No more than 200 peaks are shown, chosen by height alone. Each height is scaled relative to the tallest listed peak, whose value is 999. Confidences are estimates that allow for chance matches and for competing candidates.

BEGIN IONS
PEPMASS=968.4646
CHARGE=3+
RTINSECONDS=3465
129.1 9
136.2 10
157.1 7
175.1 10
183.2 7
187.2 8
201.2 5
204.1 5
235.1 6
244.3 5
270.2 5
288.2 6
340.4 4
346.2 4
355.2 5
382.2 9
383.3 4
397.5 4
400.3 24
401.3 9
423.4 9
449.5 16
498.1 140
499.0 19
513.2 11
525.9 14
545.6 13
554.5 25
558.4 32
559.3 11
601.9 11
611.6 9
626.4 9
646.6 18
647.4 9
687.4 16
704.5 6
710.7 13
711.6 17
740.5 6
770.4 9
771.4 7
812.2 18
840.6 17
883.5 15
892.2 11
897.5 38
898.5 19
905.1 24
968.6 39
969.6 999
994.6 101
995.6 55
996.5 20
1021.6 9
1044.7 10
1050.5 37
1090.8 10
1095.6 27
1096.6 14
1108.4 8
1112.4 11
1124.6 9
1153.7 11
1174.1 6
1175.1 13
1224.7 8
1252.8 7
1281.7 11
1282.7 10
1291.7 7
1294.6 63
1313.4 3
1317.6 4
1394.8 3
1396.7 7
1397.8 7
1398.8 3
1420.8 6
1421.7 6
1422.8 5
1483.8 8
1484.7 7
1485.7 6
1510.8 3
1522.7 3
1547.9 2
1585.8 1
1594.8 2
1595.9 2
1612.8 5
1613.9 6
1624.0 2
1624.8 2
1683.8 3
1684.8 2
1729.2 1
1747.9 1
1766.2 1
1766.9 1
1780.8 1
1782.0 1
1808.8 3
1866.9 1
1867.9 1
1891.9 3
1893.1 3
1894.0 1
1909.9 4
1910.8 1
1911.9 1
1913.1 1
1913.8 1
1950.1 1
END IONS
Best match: DFHGELALHSLAESDGETPPIEGPGATR
Certainty: 99%
Not ruled out: none
Mods: none
Elemental formula: C125H191N35O45
Calculated monoisotopic mass: 2902.3733 Da
Precursor error: -0.5 ppm
Intensity explained: 34%
Backbone bonds with an ion: 17 of 27
Taxon: Mus musculus
Labelled peaks:
ion	m/z
y10++	498.1
y10	994.6
y10 isotope	995.6
y9	897.5
y6	558.4
y11	1095.6
b10++	554.5
b17++	905.1
b3	400.3
y9 isotope	898.5
b12++	646.6
b15++	812.2
b16++	840.6
y7	687.4
y9++	449.5
b8	883.5
y11 isotope	1096.6
b13++	710.7
y13	1281.7
y6 isotope	559.3
y1	175.1
y13 isotope	1282.7
b7	770.4
b3-H2O	382.2
b3 isotope	401.3
y12	1224.7
y15	1483.8
y14	1396.7
y25++	1252.8
b12	1291.7
y15 isotope	1484.7
y1-H2O	157.1
y14 isotope	1397.8
b13	1420.8
a2	235.1
b13 isotope	1421.7
y16	1612.8
b18	1909.9
b18-H2O	1891.9
y17	1683.8
y27++	1394.8
b17	1808.8
y17 isotope	1684.8
b18 isotope	1910.8

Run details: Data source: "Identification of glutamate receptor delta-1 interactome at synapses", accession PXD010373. Material from Mus musculus was analysed. The sample: strain: Swiss; material: brain synaptic membrane fraction; time: postnatal day 15; extract: immunoprecipitation, on-bead tryptic digest. Digest: trypsin. Instrument used: Orbitrap Fusion Lumos. Fragmentation used: HCD. The fragment scans are low resolution (about ±0.5 m/z).